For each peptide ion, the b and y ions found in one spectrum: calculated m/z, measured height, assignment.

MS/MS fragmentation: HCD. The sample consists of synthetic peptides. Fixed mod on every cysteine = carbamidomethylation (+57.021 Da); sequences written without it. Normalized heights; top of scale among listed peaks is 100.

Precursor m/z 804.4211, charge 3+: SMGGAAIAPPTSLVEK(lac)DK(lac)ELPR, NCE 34
175.119 72 y1
219.080 6 b2
272.172 100 y2
385.256 32 y3
404.160 5 b5
475.197 17 b6
514.298 19 y4
588.281 9 b7
659.318 15 b8
714.414 29 y5
828.446 7 y13++
829.441 47 y6
876.973 78 y14++
954.471 6 b11
1029.557 42 y7
1041.503 8 b12
1154.587 6 b13
1158.600 73 y8
1257.668 33 y9
1370.753 6 y10
1457.785 9 y11
1655.885 15 y13

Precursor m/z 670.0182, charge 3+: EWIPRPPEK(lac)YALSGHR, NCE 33
175.119 13 y1
185.103 1 y3++
285.161 1 y5++
312.178 2 y2
316.129 13 b2
369.199 1 y3
429.213 1 b3
456.231 7 y4
502.270 1 y8++
569.315 8 y5
615.317 1 y10++
640.353 8 y6
663.844 6 y11++
741.894 3 y12++
790.421 100 y13++
803.416 5 y7
846.963 26 y14++
940.002 1 y15++
1003.532 3 y8
1005.515 2 b8
1326.680 9 y11

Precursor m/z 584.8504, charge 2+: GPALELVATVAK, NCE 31
147.113 51 y1
155.081 94 b2
218.150 25 y2
226.119 100 b3
317.218 8 y3
339.203 7 b4
418.266 9 y4
468.245 35 b5
489.303 20 y5
581.329 11 b6
588.372 31 y6
680.398 10 b7
701.456 38 y7
751.435 1 b8
830.498 37 y8
943.582 20 y9
951.551 1 b10
1014.619 15 y10
1022.588 2 b11

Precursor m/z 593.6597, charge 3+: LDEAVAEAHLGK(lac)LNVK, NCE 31
147.113 4 y1
229.118 100 b2
246.181 2 y2
360.224 4 y3
429.198 1 b4
473.308 1 y4
490.798 4 y8++
525.267 11 b10++
528.266 2 b5
590.838 4 y10++
626.356 13 y11++
653.836 1 b12++
675.891 4 y12++
711.409 4 y13++
730.446 9 y6
775.930 4 y14++
833.444 9 y15++
843.530 8 y7
936.442 1 b9
980.589 2 y8
1051.626 1 y9
1180.668 1 y10
1251.706 3 y11
1350.774 1 y12

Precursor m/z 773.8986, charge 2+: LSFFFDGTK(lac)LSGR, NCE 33
175.119 15 y1
201.123 17 b2
232.140 9 y2
319.172 19 y3
348.192 11 b3
432.257 17 y4
495.260 4 b4
632.373 14 y5
733.420 8 y6
790.442 83 y7
905.469 81 y8
1052.537 100 y9
1199.605 52 y10
1346.674 14 y11
1433.706 8 y12

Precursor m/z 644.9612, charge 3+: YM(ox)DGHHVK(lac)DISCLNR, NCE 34
175.119 100 y1
289.162 26 y2
311.106 14 b2
379.140 18 b6++
402.246 31 y3
426.133 7 b3
528.732 9 b8++
586.245 36 b9++
620.213 15 b5
754.375 24 y12++
757.272 25 b6
856.341 14 b7
1171.484 9 b9

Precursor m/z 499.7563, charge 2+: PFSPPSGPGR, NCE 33
175.119 5 y1
245.128 39 b2
285.653 17 y6++
329.193 2 y3
332.160 22 b3
334.180 51 y7++
377.696 2 y8++
386.215 4 y4
429.213 1 b4
473.247 13 y5
570.299 55 y6
667.352 74 y7
754.384 100 y8
901.453 36 y9

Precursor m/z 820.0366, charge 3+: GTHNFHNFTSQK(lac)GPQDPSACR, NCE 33
175.119 13 y1
296.135 14 b3
404.678 26 b7++
478.212 18 b8++
494.219 38 y9++
572.252 27 b10++
694.306 23 b6
736.339 25 b12++
955.417 15 b8
987.431 100 y9
1056.465 23 b9
1271.555 30 b11
1471.671 17 b12

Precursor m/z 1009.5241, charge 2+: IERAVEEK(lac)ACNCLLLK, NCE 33
147.113 69 y1
260.197 73 y2
373.281 56 y3
399.235 100 b3
470.272 92 b4
486.365 31 y4

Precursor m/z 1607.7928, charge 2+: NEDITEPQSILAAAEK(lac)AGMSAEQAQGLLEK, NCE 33
147.113 9 y1
244.093 72 b2
276.155 11 y2
359.120 100 b3
389.239 27 y3
472.204 18 b4
559.345 54 y5
573.251 17 b5
687.404 26 y6
702.294 25 b6
758.441 27 y7
886.499 23 y8
1127.521 16 b10
1173.611 25 y11
1240.606 92 b11
1304.651 15 y12
1361.673 30 y13
1432.710 18 y14
1832.906 13 y17

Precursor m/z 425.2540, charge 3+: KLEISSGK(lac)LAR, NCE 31
175.119 49 y1
180.124 4 y3++
242.186 2 b2
246.156 51 y2
280.182 13 y4++
286.176 1 b5++
308.692 4 y5++
352.208 4 y6++
359.240 100 y3
371.229 21 b3
395.725 1 y7++
458.261 7 b8++
484.313 16 b4
559.356 22 y4
571.345 7 b5
616.378 31 y5
658.377 2 b6
703.410 17 y6
715.398 8 b7
790.442 4 y7
915.515 5 b8

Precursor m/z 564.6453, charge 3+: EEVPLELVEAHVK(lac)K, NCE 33
147.113 26 y1
259.092 100 b2
292.182 9 y4++
327.700 10 y5++
347.229 39 y2
358.161 4 b3
392.222 4 y6++
441.756 13 y7++
446.297 22 y3
498.298 16 y8++
562.819 29 y9++
583.356 27 y4
619.361 30 y10++
654.393 35 y5
667.888 68 y11++
717.422 6 y12++
783.436 61 y6
882.504 56 y7
995.588 43 y8
1124.631 55 y9
1237.715 17 y10

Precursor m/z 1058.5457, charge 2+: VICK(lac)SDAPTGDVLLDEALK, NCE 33
147.113 58 y1
213.160 31 b2
260.197 18 y2
331.234 21 y3
460.277 30 y4
575.304 54 y5
688.388 35 y6
775.365 6 b6
801.472 31 y7
900.540 17 y8
1015.567 7 y9
1072.589 16 y10
1173.636 13 y11
1270.689 100 y12
1341.726 30 y13
1456.753 16 y14
1543.785 28 y15

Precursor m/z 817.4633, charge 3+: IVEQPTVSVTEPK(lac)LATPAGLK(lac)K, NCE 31
147.113 40 y1
213.160 48 b2
342.202 19 b3
347.229 46 y2
393.740 5 y7++
470.261 14 b4
517.334 8 y4
567.314 9 b5
634.385 100 y11++
668.361 5 b6
685.424 52 y6
749.430 26 y13++
767.430 24 b7
786.472 16 y7
842.480 5 y15++
854.462 11 b8
857.509 67 y8
953.530 3 b9
967.528 12 b18++
970.593 22 y9
996.038 1 b19++
1170.709 1 y10
1183.620 6 b11
1267.762 32 y11
1396.805 7 y12